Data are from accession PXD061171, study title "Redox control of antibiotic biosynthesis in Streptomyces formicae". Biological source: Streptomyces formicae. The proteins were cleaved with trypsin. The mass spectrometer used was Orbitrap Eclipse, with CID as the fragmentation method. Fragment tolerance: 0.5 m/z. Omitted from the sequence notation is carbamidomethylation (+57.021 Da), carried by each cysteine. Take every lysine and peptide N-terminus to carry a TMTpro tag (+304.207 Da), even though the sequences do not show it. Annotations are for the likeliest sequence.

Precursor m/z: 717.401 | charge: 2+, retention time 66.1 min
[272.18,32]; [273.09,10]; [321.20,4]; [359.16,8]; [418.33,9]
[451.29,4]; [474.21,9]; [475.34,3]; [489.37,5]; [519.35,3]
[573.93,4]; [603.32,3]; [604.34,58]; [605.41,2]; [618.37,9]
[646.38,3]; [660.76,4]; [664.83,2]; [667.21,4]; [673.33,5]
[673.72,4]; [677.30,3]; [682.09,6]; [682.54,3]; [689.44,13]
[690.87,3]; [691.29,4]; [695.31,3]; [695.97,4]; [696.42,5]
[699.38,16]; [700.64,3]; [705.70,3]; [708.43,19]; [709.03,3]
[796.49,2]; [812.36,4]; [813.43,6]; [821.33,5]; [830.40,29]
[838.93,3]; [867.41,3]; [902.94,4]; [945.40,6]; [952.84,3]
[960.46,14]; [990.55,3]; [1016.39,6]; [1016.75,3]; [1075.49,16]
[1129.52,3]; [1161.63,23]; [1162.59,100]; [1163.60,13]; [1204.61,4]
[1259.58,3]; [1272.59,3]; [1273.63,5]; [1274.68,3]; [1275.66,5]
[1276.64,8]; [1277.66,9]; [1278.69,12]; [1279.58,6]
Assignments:
- 359.16: y3
- 418.33: b1
- 474.21: y4
- 475.34: y4 iso1
- 489.37: b2
- 604.34: b3
- 605.41: b3 iso1
- 708.43: p-H2O++
- 812.36: y7-H2O
- 813.43: y7-NH3
- 830.40: y7
- 945.40: y8
- 960.46: b6
- 1016.39: y9
- 1075.49: b7
- 1259.58: b9
Peptide matches: {"LADQLDDLAR": 0.99}
Matched intensity: 34%
Backbone bonds with an ion: 6 of 9
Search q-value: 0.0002
Source protein: Aminopeptidase N (KY5_1979c, A0A291Q691)
Position in protein: 818-827
Protein's organism: Streptomyces formicae
Precursor neutral mass: 1432.787 Da
Residues the ladder does not order: Q4-D6, L8-A9